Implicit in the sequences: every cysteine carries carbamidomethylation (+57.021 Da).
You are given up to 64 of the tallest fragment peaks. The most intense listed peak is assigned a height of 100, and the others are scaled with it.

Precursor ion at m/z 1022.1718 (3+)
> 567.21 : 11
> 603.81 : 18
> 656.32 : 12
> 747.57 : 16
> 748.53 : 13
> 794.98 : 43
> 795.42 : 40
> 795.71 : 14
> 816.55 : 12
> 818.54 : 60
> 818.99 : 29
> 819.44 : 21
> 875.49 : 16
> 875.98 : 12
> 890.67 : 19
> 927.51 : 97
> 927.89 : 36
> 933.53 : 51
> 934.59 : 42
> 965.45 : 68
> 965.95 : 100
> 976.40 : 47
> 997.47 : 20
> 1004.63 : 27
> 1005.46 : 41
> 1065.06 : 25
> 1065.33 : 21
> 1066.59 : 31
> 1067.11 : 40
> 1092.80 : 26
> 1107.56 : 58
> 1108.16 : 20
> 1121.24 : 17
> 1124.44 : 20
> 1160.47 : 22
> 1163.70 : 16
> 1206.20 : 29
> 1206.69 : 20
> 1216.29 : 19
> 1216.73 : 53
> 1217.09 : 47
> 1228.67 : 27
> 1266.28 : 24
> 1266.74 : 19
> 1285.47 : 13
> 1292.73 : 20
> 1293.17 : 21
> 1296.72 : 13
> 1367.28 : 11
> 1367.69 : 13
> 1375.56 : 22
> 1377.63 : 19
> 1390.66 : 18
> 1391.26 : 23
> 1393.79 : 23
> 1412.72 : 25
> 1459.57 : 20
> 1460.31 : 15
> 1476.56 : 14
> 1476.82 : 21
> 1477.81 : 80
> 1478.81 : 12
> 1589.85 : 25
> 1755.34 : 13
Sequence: SGFLSGPMLSVDSVVPVGEAMAWLVDSADK, 90%
Source protein: Pyruvate dehydrogenase (BAE27_12445, A0A1E7YKI3)
Protein positions: 181-210
Species: Acidithiobacillus caldus
Neutral mass: 3063.494 Da
Residues the ladder does not order: S1-L9, S10-V14, P16-E19, V25-K30
Annotation: {"y7": 747.57, "y8": 933.53, "y9": 1004.63, "y11": 1206.69, "y11++": 603.81, "y15++": 794.98, "b9": 890.67, "b14": 1377.63, "b15": 1476.82, "b20++": 965.95, "b22++": 1066.59, "b24++": 1216.29}

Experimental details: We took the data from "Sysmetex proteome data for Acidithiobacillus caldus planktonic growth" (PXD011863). Species of origin: Acidithiobacillus caldus. Conditions of this sample: material: planktonic cells. The protease here was trypsin. Note that the instrument was LTQ Orbitrap Elite. Fragment tolerance: 0.5 m/z.